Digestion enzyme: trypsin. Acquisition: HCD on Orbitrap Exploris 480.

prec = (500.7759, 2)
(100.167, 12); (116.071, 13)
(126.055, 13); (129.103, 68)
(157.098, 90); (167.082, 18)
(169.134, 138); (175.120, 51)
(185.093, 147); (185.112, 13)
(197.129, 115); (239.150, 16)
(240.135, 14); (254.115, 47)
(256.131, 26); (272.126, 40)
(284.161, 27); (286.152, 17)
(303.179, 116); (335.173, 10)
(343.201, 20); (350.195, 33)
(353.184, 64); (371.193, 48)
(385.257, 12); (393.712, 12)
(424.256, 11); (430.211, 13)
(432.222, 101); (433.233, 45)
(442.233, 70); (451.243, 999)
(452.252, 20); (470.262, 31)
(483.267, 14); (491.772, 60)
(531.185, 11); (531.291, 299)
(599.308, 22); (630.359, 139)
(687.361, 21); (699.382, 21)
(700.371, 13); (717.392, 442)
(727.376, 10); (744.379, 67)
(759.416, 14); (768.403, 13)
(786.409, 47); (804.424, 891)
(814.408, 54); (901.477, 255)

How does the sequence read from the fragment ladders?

The precursor ion (m/z 500.7759, charge 2+) has a neutral mass of 999.537 Da.

y series read C-terminus first; origin at water plus a proton (19.018):
y1 175.120: +156.102 = R
y2 303.179: +128.059 = Q
y3 432.222: +129.043 = E
y4 531.291: +99.069 = V
y5 630.359: +99.068 = V
y6 717.392: +87.033 = S
y7 804.424: +87.032 = S
y8 901.477: +97.053 = P
MH+ minus the last y ion: 99.07 = V

Here is the b series, read from the N-terminus and starting from a proton (1.007):
b2 197.129: +196.122 = a gap that could be P + V
b3 284.161: +87.032 = S
b4 371.193: +87.032 = S
b5 470.262: +99.069 = V

We match the spectrum to VPSSVVEQR, calculated mass 999.535 Da.

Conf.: near certain, 99%
What each peak is: 175.120 y1; 303.179 y2; 432.222 y3; 531.291 y4; 630.359 y5; 717.392 y6; 804.424 y7; 901.477 y8; 451.243 y8^2; 197.129 b2; 284.161 b3; 371.193 b4; 470.262 b5; 286.152 y2-NH3; 699.382 y6-H2O; 700.371 y6-NH3; 350.195 y6-H2O^2; 786.409 y7-H2O; 393.712 y7-H2O^2; 442.233 y8-H2O^2; 353.184 b4-H2O; 452.252 b5-H2O; 169.134 a2; 343.201 a4; 491.772 precursor-H2O^2; 157.098 internal PS-CO; 167.082 internal PS-H2O; 185.093 internal PS; 254.115 internal PSS-H2O; 272.126 internal PSS; 599.308 internal PSSVVE